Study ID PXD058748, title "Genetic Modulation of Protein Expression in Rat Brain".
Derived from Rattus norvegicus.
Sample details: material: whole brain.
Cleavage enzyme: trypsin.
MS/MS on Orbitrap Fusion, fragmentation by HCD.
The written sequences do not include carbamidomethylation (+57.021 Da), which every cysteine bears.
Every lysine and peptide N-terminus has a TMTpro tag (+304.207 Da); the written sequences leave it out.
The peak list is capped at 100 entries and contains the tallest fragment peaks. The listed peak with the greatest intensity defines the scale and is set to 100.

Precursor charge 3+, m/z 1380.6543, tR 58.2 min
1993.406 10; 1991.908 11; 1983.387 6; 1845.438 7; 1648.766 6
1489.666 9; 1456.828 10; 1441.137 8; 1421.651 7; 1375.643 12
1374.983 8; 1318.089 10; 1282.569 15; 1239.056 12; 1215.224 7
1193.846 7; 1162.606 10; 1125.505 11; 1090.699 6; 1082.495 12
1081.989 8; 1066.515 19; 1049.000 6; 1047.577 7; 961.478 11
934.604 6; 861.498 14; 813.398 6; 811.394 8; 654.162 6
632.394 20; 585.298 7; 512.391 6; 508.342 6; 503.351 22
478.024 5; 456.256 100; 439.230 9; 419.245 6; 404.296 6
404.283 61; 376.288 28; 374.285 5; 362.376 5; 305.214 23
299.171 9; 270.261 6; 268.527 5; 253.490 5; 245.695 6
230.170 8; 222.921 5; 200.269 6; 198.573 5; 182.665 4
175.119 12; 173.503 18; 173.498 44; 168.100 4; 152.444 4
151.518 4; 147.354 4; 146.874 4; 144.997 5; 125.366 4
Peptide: VVETQWDVSSAASPESPQECARPEEPASPEEPPSR (prob. 0.90)
Mods: only the fixed ones; Calculated monoisotopic mass: 4138.9350 Da; Cleavages seen: 14 of 34; Source protein: Kelch repeat and BTB domain containing 11 (Kbtbd11, D4A5J1); Protein positions: 80-114; Protein's organism: Rattus norvegicus; Measured neutral mass: 4138.941 Da; Order not fixed by the main ion series: T4-Q5, V8-E15, P17-R22, P23-E25, P26-S28, P29-E30, P32-S34
Peaks accounted for:
mz,ion
456.256,y4
404.283,b1
376.288,a1
305.214,whole tag
503.351,b2
632.394,b3
1066.515,y10
861.498,b5
1082.495,y19 2+ isotope
175.119,y1
1125.505,y20 2+
1162.606,b7
1489.666,y28 2+
439.230,y4-NH3
811.394,y7
1374.983,prec-NH3 3+
1081.989,y19 2+
585.298,y5
1421.651,y13
1047.577,b6